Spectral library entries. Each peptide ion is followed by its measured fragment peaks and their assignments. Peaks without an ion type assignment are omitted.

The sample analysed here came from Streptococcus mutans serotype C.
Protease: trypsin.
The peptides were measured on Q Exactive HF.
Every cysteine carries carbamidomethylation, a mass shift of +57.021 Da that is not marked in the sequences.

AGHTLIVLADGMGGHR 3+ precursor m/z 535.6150
(175.119 434) y1
(185.164 226) internal-IV-CO
(187.145 225) internal-TL-CO
(213.160 103) internal-IV
(215.139 121) internal-TL
(426.218 890) y4
(462.245 277) b5-H2O
(480.259 439) b5
(557.257 112) y5
(575.329 253) b6-H2O
(593.340 573) b6
(614.281 999) y6
(674.400 125) b7-H2O
(692.407 700) b7
(729.306 915) y7
(800.350 704) y8
(805.507 202) b8
(913.437 100) y9
Confidence: almost certain

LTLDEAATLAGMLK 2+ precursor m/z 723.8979
(129.102 129) y1-H2O
(147.112 215) y1
(187.144 999) a2
(197.128 473) b2-H2O
(201.123 182) internal-LD-CO
(215.139 827) b2
(229.118 299) internal-LD
(245.076 165) internal-DE
(260.196 173) y2
(310.211 215) b3-H2O
(312.155 186) internal-TLD-H2O
(316.112 188) internal-DEA
(330.165 274) internal-TLD
(358.160 146) internal-LDE
(391.238 115) y3
(443.250 106) b4
(448.257 490) y4
(519.295 464) y5
(632.380 288) y6
(733.427 603) y7
(804.464 765) y8
(875.500 705) y9
(1004.540 557) y10
(1101.559 80) y11-H2O
(1119.569 985) y11
(1232.652 561) y12
(1333.706 130) y13
Confidence: almost certain

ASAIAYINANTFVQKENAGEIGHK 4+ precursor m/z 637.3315
(212.103 999) b3-H2O
(230.113 390) b3
(284.173 121) y2
(341.193 313) y3
(348.192 250) internal-IAY
(640.338 262) y6
(655.344 122) y12 2+
(728.875 243) y13 2+
(825.413 296) y8
(836.416 251) y15 2+
(928.953 408) y17 2+
(954.462 343) y9
(985.498 103) y18 2+
(1082.548 326) y10
(1193.584 106) y11-NH3
(1210.610 267) y11
(1309.678 139) y12
Confidence: almost certain